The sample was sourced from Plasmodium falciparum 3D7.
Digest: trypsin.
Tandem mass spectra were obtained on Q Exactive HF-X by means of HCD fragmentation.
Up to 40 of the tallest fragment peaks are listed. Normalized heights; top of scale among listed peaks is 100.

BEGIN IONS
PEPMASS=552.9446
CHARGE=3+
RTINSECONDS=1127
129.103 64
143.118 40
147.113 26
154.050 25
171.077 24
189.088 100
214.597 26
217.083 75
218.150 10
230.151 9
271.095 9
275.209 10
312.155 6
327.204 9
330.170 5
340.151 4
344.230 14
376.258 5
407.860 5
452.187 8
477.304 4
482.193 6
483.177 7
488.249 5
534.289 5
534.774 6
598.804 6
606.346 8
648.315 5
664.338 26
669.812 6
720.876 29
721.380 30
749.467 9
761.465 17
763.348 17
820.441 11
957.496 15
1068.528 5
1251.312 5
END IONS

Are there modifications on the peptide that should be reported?
None to report.

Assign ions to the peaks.
y1 +K 147.11, y2 +K 275.21, y3 +T 376.26, y4 +T 477.30, y5 +E 606.35, y7 +DV 820.44, y8 +H 957.50, y11^2+ +NQQ 664.34, y12^2+ +L 720.88, b2 +SE 217.08, b3 +L 330.17, y1-18 129.10, y4-18^2+ 230.15, y9-17 1068.53, y9-17^2+ 534.77, y10-17^2+ 598.80, b3-18 312.16, a2 189.09, y12^2+ isotope 721.38

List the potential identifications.
SELNQQHDVETTKK
Assignment confidence: confident, 99%

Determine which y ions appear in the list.
y1, y2, y3, y4, y5, y7, y8, y11 and y12.

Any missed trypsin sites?
Missed cleavages: 1; C-terminal to K13.

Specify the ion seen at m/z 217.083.
The ion b2 accounts for m/z 217.083: the first 2 residues (SE), charge 1+.